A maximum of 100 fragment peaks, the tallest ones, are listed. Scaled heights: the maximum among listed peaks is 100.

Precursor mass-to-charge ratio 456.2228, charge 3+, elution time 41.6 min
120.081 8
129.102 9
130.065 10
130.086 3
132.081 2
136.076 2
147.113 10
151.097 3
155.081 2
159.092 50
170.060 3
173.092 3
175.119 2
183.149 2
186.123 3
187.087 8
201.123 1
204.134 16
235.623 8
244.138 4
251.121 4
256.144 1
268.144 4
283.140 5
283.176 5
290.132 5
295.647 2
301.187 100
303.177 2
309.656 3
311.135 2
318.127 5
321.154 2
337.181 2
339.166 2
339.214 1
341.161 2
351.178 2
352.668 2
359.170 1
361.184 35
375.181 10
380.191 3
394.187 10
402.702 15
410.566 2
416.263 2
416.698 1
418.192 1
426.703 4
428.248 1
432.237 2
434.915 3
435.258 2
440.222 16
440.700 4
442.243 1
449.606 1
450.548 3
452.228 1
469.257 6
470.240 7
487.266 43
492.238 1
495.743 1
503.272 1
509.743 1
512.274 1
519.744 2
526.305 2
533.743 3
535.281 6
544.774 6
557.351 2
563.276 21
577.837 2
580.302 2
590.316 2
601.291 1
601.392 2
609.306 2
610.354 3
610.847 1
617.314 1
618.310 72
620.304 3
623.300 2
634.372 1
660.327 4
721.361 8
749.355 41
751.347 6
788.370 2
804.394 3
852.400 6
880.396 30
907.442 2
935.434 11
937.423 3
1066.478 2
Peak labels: 147.11 y1; 204.13 y2; 301.19 y3; 151.10 y3 2+; 487.27 y4; 244.14 y4 2+; 618.31 y5; 309.66 y5 2+; 804.39 y6; 402.70 y6 2+; 544.77 y9 2+; 492.24 b4; 563.28 b5; 749.36 b6; 375.18 b6 2+; 880.40 b7; 440.70 b7 2+; 1066.48 b8; 533.74 b8 2+; 129.10 y1-H2O; 130.09 y1-NH3; 186.12 y2-H2O; 283.18 y3-H2O; 469.26 y4-H2O; 470.24 y4-NH3; 235.62 y4-NH3 2+; 394.19 y6-NH3 2+; 418.19 b3-NH3; 251.12 a2; 535.28 a5; 721.36 a6; 852.40 a7; 450.55 precursor-NH3 3+; 155.08 internal-PG; 290.13 internal-WM-CO; 318.13 internal-WM; 341.16 internal-WPG; 432.24 internal-FRGA; 120.08 imm(F); 159.09 imm(W)
Plausible peptides: {"MFRGAWMWPGK": "99%"}
Formula: C65H91N17O12S2
Monoisotopic mass: 1365.6475 Da
Error: -0.6 ppm
Intensity explained: 74%
Cleavages seen: 8 of 10
Order not fixed by the main ion series: M1-F2, R3-G4

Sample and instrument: Sample conditions: run type: standard. The data were collected using HCD fragmentation. The peptides are synthetic standards.